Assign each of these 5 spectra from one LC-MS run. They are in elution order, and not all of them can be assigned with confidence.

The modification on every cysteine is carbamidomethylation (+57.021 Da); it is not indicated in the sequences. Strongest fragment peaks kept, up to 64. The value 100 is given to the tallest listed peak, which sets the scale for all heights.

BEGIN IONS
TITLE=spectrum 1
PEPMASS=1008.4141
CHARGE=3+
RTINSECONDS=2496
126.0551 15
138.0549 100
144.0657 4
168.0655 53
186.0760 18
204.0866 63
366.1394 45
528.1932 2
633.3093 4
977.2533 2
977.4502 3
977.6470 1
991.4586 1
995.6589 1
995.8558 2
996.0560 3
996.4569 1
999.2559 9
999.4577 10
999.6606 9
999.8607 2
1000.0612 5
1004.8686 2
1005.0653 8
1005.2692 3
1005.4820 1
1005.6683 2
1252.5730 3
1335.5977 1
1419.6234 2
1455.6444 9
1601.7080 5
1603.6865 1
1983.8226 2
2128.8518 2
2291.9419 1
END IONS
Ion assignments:
633.3093	y5
991.4586	y9
138.0549	ox HexNAc fragment
144.0657	ox HexNAc fragment
168.0655	ox HexNAc-2H2O
186.0760	ox HexNAc-H2O
204.0866	ox HexNAc
366.1394	ox HexHexNAc
528.1932	ox Hex2HexNAc
1252.5730	Y0
1455.6444	Y1
1601.7080	Y1+Fuc
Candidate: N(HexNAc4Hex5Fuc1)FTAADWGQSR at M+2
Confidence: 0.90
Close rivals: nothing close

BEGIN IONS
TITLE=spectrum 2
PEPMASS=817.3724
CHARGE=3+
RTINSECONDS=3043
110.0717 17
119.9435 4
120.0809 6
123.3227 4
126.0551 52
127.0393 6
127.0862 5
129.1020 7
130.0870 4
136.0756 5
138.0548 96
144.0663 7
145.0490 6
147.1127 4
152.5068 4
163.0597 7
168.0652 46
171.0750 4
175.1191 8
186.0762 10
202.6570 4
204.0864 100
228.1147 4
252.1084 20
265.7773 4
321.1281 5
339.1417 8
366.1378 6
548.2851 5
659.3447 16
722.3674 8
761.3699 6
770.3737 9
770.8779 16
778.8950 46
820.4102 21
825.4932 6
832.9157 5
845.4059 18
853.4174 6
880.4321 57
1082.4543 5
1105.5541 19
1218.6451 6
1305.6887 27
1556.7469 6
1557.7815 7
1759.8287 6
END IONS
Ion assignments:
175.1191	y1 +R
659.3447	y5
845.4059	y7 +AD
1105.5541	y9 +FL
1218.6451	y10 +I
1305.6887	y11 +S
252.1084	b2 +NH
339.1417	b3 +S
321.1281	b3-H2O
880.4321	b8-H2O
138.0548	ox HexNAc fragment
144.0663	ox HexNAc fragment
168.0652	ox HexNAc-2H2O
186.0762	ox HexNAc-H2O
204.0864	ox HexNAc
366.1378	ox HexHexNAc
778.8950	Y0^2
1759.8287	Y1
110.0717	imm(H)
120.0809	imm(F)
Candidate: N(HexNAc2Hex3)HSIFLADINQER at M+1
Confidence: 0.90
Close rivals: nothing close

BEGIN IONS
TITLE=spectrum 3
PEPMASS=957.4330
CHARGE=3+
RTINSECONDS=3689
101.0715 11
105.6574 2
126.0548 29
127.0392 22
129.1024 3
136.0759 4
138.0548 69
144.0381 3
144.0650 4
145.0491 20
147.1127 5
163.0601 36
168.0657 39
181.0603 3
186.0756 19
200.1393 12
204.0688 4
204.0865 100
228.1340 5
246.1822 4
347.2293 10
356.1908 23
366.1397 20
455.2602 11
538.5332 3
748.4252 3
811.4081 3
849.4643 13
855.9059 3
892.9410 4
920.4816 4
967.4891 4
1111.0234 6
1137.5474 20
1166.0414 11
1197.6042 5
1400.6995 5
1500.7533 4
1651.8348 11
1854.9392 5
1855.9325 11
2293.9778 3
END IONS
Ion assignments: none
Candidate: unidentified

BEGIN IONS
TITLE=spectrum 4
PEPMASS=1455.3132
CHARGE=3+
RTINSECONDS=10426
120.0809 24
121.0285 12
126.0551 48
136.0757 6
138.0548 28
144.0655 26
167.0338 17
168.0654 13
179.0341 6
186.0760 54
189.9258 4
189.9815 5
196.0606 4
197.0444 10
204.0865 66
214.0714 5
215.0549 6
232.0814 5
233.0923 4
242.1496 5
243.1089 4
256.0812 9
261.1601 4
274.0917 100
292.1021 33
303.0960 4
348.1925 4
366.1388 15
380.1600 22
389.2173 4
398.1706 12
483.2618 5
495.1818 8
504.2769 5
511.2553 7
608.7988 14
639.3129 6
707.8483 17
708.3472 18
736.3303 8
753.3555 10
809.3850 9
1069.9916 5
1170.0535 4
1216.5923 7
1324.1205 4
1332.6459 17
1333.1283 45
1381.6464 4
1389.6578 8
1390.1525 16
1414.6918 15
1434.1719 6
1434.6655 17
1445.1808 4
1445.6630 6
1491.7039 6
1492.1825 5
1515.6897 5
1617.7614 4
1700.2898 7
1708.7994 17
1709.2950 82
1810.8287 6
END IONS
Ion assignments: none
Candidate: no reliable match

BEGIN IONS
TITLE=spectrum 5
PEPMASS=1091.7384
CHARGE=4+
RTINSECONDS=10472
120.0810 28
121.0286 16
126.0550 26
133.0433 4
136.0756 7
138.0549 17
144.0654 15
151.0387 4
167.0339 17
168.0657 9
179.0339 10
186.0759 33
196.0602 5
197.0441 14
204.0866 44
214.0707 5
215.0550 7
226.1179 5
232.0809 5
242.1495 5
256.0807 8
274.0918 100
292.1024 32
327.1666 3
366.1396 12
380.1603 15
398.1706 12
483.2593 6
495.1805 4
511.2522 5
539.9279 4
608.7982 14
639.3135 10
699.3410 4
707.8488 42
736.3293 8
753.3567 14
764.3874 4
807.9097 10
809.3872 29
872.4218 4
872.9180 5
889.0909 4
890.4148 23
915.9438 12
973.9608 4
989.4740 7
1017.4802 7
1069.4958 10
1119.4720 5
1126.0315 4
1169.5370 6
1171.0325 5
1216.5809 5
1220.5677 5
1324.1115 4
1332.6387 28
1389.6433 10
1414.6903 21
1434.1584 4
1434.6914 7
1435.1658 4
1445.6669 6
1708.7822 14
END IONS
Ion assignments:
1216.5809	y10
608.7982	y10^2
1414.6903	y12 +PT
707.8488	y12^2
764.3874	y13^2 +I
807.9097	y14^2 +S
872.4218	y15^2 +E
915.9438	y16^2 +S
989.4740	y17^2 +F
1069.4958	y18^2 +C
1126.0315	y19^2 +L
1169.5370	y20^2 +S
1332.6387	y23^2 +PQT
1389.6433	y24^2 +N
398.1706	b3 +YSF
511.2522	b4 +L
639.3135	b5 +Q
753.3567	b6 +N
699.3410	y12-NH3^2
1324.1115	y23-NH3^2
380.1603	b3-H2O
736.3293	b6-NH3
483.2593	a4
138.0549	ox HexNAc fragment
144.0654	ox HexNAc fragment
168.0657	ox HexNAc-2H2O
186.0759	ox HexNAc-H2O
204.0866	ox HexNAc
274.0918	ox NeuAc-H2O
292.1024	ox NeuAc
366.1396	ox HexHexNAc
1708.7822	Y0^2
226.1179	PQ internal
242.1495	LQ internal
327.1666	PQT internal
120.0810	imm(F)
133.0433	imm(C(cam))
136.0756	imm(Y)
872.9180	y15^2 isotope
Candidate: YSFLQNPQTSLCFSESIPTPSNREETQQK with O-linked sugar of composition HexNAc1Hex1NeuAc2 (+947.323 Da); the site is not settled
Confidence: 0.90
Close rivals: nothing close

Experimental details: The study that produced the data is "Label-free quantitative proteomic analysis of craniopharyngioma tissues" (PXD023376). The material is from Homo sapiens. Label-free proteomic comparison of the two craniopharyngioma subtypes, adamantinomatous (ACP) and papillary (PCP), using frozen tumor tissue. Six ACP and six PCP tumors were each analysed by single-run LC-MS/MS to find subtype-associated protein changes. Experimental condition: material: tumor tissue; clinical group: adamantinomatous craniopharyngioma. enzyme=trypsin. MS2 spectra: HCD, acquired on Q Exactive Plus.